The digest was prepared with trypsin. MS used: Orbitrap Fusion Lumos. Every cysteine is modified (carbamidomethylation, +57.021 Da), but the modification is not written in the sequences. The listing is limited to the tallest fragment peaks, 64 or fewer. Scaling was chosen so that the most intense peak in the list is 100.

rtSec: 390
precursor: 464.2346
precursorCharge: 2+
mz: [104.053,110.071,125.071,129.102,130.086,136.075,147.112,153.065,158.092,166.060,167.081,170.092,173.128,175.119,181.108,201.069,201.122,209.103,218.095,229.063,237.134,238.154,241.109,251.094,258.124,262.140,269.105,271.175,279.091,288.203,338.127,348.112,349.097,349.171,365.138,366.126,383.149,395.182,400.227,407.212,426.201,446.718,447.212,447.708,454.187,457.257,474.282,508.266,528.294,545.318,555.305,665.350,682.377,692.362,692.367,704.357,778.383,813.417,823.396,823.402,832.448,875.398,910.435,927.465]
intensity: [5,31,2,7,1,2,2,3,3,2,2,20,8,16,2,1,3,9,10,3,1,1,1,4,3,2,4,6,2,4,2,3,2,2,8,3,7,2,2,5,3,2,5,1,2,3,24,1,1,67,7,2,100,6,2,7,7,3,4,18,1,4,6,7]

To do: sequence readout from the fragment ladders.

Precursor (2+) at m/z 464.2346: neutral mass 926.455 Da.

y series, C-terminal residue first, counted from water plus a proton (19.018):
y1 175.119: +156.101 = R
y2 288.203: +113.084 = L/I
y3 474.282: +186.079 = W
y4 545.318: +71.036 = A
y5 682.377: +137.059 = H
y6 813.417: +131.040 = M
From the last y ion up to MH+: 114.04 = N

b series, read from the N-terminus, starting from a proton (1.007):
b ion 383.149: +382.142 = unidentified residues
b ion 454.187: +71.038 = A
How far from the last b ion to MH+ minus water? 455.26 = unidentified residues

The peptide in the match is NMHAWLR, at 926.454 Da by calculation. The steps do not tell L from I, so the letters chosen there are not shown by the ladders.

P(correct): 0.99
Annotation:
imm. M: 104.05
imm. H: 110.07
y1-NH3: 158.09
y1: 175.12
int HA-CO: 181.11
int HA: 209.10
a2: 218.10
b2-NH3: 229.06
int MH-CO: 241.11
int AW: 258.12
int MH: 269.11
y2-NH3: 271.18
y2: 288.20
b3-H2O: 365.14
b3-NH3: 366.13
b3: 383.15
int HAW: 395.18
y6 2+: 407.21
b4: 454.19
y3-NH3: 457.26
y3: 474.28
int HAWL: 508.27
y4-NH3: 528.29
y4: 545.32
y5-NH3: 665.35
y5: 682.38
y6: 813.42
precursor: 927.47